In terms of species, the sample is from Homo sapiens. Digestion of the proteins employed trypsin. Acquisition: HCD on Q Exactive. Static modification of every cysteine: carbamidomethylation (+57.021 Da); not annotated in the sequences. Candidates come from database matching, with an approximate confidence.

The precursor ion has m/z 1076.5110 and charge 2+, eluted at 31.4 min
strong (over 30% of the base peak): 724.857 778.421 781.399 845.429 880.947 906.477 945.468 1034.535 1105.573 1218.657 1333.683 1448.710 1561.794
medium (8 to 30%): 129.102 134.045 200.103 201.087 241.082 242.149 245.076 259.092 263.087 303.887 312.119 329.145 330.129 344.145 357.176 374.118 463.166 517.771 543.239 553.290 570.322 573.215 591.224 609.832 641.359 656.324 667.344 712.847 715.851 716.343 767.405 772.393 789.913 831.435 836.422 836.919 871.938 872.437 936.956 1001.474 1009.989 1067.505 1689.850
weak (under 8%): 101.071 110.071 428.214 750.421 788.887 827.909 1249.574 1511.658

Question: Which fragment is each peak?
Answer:
| m/z | ion |
|---|---|
| 134.045 | y_1 |
| 263.087 | y_2 |
| 463.166 | y_4 |
| 591.224 | y_5 |
| 1511.658 | y_13 |
| 570.322 | b_5 |
| 641.359 | b_6 |
| 778.421 | b_7 |
| 906.477 | b_8 |
| 1034.535 | b_9 |
| 517.771 | b_9++ |
| 1105.573 | b_10 |
| 553.290 | b_10++ |
| 1218.657 | b_11 |
| 609.832 | b_11++ |
| 1333.683 | b_12 |
| 667.344 | b_12++ |
| 1448.710 | b_13 |
| 724.857 | b_13++ |
| 1561.794 | b_14 |
| 781.399 | b_14++ |
| 1689.850 | b_15 |
| 845.429 | b_15++ |
| 880.947 | b_16++ |
| 945.468 | b_17++ |
| 1009.989 | b_18++ |
| 245.076 | y_2-H2O |
| 374.118 | y_3-H2O |
| 573.215 | y_5-H2O |
| 715.851 | b_13-H2O++ |
| 716.343 | b_13-NH3++ |
| 772.393 | b_14-H2O++ |
| 836.422 | b_15-H2O++ |
| 836.919 | b_15-NH3++ |
| 871.938 | b_16-H2O++ |
| 872.437 | b_16-NH3++ |
| 936.956 | b_17-NH3++ |
| 1001.474 | b_18-NH3++ |
| 750.421 | a_7 |
| 1067.505 | precursor-H2O++ |
| 200.103 | internal QA |
| 201.087 | internal EA |
| 241.082 | internal EE-H2O |
| 242.149 | internal LQ |
| 259.092 | internal EE |
| 312.119 | internal AEE-H2O |
| 329.145 | internal QEA |
| 330.129 | internal AEE |
| 344.145 | internal LDD |
| 357.176 | internal DLQ |
| 428.214 | internal QALD |
| 101.071 | Imm-Q |
| 110.071 | Imm-H |

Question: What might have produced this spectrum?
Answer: KALQEAHQQALDDLQAEED - secure

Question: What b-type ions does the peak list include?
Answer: b5, b6, b7, b8, b9, b10, b11, b12, b13, b14, b15, b16, b17 and b18.

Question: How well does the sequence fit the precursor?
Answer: The theoretical m/z is 1076.5113, which gives an error of -0.3 ppm.

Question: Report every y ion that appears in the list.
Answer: y1, y2, y4, y5 and y13.